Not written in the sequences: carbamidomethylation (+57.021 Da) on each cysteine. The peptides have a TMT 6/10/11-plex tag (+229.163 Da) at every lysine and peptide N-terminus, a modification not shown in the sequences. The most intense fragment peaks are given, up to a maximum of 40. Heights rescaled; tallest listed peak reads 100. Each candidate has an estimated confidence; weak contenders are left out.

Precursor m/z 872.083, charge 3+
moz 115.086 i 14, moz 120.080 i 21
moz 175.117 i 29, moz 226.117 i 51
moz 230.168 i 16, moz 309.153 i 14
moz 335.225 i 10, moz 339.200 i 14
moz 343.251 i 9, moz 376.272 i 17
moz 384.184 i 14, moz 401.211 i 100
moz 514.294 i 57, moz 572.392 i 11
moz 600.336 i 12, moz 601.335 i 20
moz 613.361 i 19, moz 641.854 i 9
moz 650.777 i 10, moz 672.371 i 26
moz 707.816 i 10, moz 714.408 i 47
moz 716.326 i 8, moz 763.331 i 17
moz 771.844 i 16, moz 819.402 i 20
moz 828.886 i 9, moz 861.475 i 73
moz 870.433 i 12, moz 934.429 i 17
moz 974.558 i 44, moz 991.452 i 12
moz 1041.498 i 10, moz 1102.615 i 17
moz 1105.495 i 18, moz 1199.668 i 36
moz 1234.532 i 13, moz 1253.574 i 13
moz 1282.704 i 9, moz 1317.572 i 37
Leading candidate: IEEAM(ox)DGNET(ph)PQLFTVLPER - 0.99
Modified residues: oxidation on M5 and phosphorylation on T10
Molecular formula: C107[13C]4H178N26[15N]O41PS
Monoisotopic mass: 2613.2236 Da
Bond coverage: 17 of 19
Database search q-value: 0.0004
Source protein: Splicing factor 3B subunit 2 (sf3b2, A7YT51)
Protein's organism: Danio rerio
Neutral mass: 2613.227 Da
Residues the ladder does not order: P18-E19
Peak labels:
ion	m/z
F immonium	120.080
y1	175.117
internal PQ	226.117
intact tag	230.168
internal PQL	339.200
b1	343.251
y3-NH3	384.184
y3	401.211
y4	514.294
y10++	600.336
b3	601.335
y5	613.361
y11-H3PO4++	641.854
b4	672.371
y6	714.408
b5	819.402
y7	861.475
b6-CH4SO	870.433
b6	934.429
y8	974.558
b7	991.452
b8-CH4SO	1041.498
y9	1102.615
b8	1105.495
y10	1199.668
b9	1234.532
y11-H3PO4	1282.704
b10-H3PO4	1317.572

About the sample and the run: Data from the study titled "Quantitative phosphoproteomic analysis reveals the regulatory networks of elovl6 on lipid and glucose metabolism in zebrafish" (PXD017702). The sample was prepared from Danio rerio. Conditions of this sample: material: liver; extract: IMAC phosphopeptide enrichment; tmt mix: wild type and elovl6 knockout livers. enzyme=trypsin. Instrument used: Q Exactive Plus. Fragmentation used: HCD.